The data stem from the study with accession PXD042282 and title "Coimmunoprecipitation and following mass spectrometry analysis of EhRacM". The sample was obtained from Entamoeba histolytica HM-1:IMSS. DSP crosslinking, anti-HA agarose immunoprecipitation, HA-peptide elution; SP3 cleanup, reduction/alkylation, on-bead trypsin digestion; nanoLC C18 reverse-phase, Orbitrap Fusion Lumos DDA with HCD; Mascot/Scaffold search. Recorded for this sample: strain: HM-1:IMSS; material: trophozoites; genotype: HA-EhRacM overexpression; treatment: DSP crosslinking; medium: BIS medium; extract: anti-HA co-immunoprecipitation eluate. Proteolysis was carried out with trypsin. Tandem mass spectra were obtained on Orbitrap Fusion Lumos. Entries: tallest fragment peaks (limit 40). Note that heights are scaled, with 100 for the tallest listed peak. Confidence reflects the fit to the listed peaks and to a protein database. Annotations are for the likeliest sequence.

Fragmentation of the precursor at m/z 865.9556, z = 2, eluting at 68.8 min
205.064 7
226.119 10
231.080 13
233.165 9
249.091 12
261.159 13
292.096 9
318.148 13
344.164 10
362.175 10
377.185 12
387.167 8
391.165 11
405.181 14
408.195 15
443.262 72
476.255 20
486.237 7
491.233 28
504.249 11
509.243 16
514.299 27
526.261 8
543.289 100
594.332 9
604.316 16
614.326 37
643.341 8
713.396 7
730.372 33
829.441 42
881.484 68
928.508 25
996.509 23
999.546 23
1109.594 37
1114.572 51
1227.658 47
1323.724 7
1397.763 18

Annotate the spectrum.
443.26 [y(4)]; 514.30 [y(5)]; 643.34 [y(6)]; 730.37 [y(7)]; 829.44 [y(8)]; 928.51 [y(9)]; 999.55 [y(10)]; 1114.57 [y(11)]; 1227.66 [y(12)]; 614.33 [y(12)^2+]; 1397.76 [y(14)]; 391.17 [b(4)]; 504.25 [b(5)]; 1323.72 [y(13)-17]; 486.24 [b(5)-18]; 476.26 [a(5)]; 205.06 [internal M[+15.9949]G]; 226.12 [internal PQ]; 292.10 [internal SM[+15.9949]G]; 318.15 [internal M[+15.9949]GL]; 405.18 [internal SM[+15.9949]GL]

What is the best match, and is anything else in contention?
VSM[+15.9949]GLLDAVVSEAPQAK (firm, 99%)
Probably mixed in: FLM[+15.9949]TILDPAVAPGQNK (2+), giving 261.16 [b(2)]; 408.20 [b(3)]; 509.24 [b(4)]; 543.29 [y(5)]; 713.40 [y(7)]; 881.48 [y(9)]; 996.51 [y(10)]; 1109.59 [y(11)]